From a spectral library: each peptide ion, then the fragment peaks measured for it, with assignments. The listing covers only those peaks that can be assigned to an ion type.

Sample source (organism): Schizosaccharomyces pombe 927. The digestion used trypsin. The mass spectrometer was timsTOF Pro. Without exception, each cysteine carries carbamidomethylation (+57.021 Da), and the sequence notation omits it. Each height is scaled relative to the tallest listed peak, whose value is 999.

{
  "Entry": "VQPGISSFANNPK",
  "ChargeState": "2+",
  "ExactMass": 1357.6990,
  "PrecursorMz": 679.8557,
  "peaks": [[355.196,72,"internal PGIS"],[472.248,58,"y4"],[543.283,103,"y5"],[671.336,528,"prec-17^2"],[690.358,71,"y6"],[777.385,109,"y7"],[864.422,205,"y8"],[977.512,67,"y9"],[1034.524,180,"y10"],[1131.580,999,"y11"]]
}
Match confidence: firm

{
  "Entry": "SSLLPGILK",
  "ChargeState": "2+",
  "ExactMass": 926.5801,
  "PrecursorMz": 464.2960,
  "peaks": [[288.154,59,"b3"],[373.281,44,"y3"],[430.301,235,"y4"],[527.355,999,"y5"],[537.297,54,"b6-18"],[640.438,493,"y6"],[753.525,89,"y7"]]
}
Match confidence: firm

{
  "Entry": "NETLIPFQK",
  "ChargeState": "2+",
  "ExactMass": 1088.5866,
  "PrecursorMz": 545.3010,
  "peaks": [[258.144,103,"y2-17"],[327.129,170,"b3-18"],[373.184,72,"internal PFQ"],[440.214,101,"b4-18"],[441.193,59,"b4-17"],[519.292,999,"y4"],[615.352,54,"y5-17"],[632.378,139,"y5"],[745.464,109,"y6"],[846.523,137,"y7"],[958.535,196,"y8-17"]]
}
Match confidence: firm

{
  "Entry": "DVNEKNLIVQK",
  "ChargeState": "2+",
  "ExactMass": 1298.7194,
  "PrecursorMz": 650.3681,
  "peaks": [[275.168,304,"y2"],[374.237,908,"y3"],[463.743,283,"b8^2"],[486.234,235,"internal NEKN"],[641.856,431,"prec-17^2"],[683.297,242,"b6-17"],[700.328,955,"b6"],[714.453,805,"y6"],[795.411,252,"b7-18"],[796.369,407,"b7-17"],[813.416,711,"b7"],[926.497,999,"b8"]]
}
Match confidence: firm